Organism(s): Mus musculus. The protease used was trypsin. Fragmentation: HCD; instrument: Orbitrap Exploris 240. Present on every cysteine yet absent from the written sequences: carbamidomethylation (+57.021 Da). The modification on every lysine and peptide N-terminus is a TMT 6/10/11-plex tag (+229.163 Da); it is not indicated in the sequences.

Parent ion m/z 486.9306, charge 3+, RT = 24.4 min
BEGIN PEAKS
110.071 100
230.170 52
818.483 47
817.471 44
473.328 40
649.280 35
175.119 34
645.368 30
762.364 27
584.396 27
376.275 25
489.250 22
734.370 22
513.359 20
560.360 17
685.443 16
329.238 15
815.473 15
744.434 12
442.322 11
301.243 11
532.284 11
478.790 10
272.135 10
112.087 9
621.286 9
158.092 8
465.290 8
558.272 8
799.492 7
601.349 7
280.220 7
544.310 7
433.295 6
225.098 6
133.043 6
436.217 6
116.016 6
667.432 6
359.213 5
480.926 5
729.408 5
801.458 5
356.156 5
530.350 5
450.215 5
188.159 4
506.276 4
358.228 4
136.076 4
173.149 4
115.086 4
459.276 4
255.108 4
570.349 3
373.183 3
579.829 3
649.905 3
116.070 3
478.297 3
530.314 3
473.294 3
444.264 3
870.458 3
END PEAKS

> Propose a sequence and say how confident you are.
GSDCLHSPK
Confidence in the match: firm, 99%

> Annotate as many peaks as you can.
110.071 immonium H | 133.043 immonium C(cam) | 230.170 intact tag | 376.275 y1 | 450.215 b6(2+) | 473.328 y2 | 480.926 p-18(3+) | 489.250 b3 | 560.360 y3 | 621.286 a4 | 649.280 b4 | 734.370 a5 | 762.364 b5

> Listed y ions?
y1, y2 and y3.